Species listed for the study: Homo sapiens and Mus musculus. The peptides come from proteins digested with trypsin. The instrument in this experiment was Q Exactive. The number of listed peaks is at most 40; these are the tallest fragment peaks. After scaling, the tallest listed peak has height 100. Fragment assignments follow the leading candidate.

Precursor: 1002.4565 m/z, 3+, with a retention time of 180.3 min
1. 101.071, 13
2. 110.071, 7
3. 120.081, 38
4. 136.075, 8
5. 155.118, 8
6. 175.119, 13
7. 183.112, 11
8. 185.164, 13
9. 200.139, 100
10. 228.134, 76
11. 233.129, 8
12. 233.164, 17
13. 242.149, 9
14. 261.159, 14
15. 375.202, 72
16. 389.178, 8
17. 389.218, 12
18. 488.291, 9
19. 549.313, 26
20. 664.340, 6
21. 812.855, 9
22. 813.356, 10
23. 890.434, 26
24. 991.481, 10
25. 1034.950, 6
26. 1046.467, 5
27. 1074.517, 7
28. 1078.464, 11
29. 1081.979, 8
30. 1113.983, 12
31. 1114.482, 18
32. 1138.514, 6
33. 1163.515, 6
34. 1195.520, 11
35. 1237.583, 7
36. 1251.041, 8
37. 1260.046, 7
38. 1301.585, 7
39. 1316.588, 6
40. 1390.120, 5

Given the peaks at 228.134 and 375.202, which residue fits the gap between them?
A residue mass of 147.068, that of phenylalanine (F), matches the observed gap of 147.068.

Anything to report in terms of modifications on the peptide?
Affirmative: oxidation on M17.

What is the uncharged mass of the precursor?
3004.348 Da, from (m/z − 1.00728) × 3.

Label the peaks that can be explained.
| m/z | ion |
|---|---|
| 101.071 | immonium Q |
| 110.071 | immonium H |
| 120.081 | immonium F |
| 136.075 | immonium Y |
| 175.119 | y1 |
| 200.139 | a2 |
| 228.134 | b2 |
| 233.164 | int. IF-CO |
| 242.149 | int. LQ |
| 261.159 | int. IF |
| 375.202 | b3 |
| 389.218 | int. FLQ |
| 488.291 | b4 |
| 549.313 | y4 |
| 664.340 | y5 |
| 812.855 | y13^2 |
| 813.356 | y13^2+i |
| 890.434 | y7 |
| 991.481 | y8 |
| 1034.950 | y17^2 |
| 1046.467 | y18-CH4SO^2 |
| 1074.517 | y9-CH4SO |
| 1078.464 | y18^2 |
| 1081.979 | y19-CH4SO^2 |
| 1113.983 | y19^2 |
| 1114.482 | y19^2+i |
| 1138.514 | y9 |
| 1163.515 | y20-CH4SO^2 |
| 1195.520 | y20^2 |
| 1237.583 | y10-CH4SO |
| 1301.585 | y10 |

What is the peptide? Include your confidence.
NIFLQYASTEVDGEHYM[Oxidation]TPEDFVQR
Probability correct: 99%
Other candidates: -

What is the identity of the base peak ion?
The peak at m/z 200.139 is a2: the first 2 residues (NI), charge 1+, minus CO.